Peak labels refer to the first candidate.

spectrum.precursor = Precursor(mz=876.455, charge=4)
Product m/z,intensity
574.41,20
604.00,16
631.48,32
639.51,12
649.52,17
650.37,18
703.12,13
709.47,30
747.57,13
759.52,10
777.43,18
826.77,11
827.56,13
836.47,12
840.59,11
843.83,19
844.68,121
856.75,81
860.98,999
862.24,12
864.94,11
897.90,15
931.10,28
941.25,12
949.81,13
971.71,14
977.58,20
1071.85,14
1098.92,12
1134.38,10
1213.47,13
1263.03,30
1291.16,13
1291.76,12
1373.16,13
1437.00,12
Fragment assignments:
y4	631.48
b22^2	1263.03
Proposed peptides: {"[TMT6plex]-HGIILNSEIATN[Deamidated]GETSDTLNNVGYQGPTK[TMT6plex]": "75%", "something else": "25%"}
Measured neutral mass: 3501.791 Da

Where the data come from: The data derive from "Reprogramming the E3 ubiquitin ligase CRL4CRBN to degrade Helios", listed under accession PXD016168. The sample derives from Homo sapiens. Sample conditions: run type: fraction series; strain: Jurkat; material: cells; health: T-cell acute lymphoblastic leukemia cell line; time: 4 hours; tmt channels: vehicle (DMSO) x3, ALV1 1 µM, ALV2 1 µM; fraction: 10. The digest was prepared with trypsin. The peptide ions were fragmented by CID; the mass spectrometer was Orbitrap Fusion Lumos. Fragment m/z values are accurate only to about 0.5.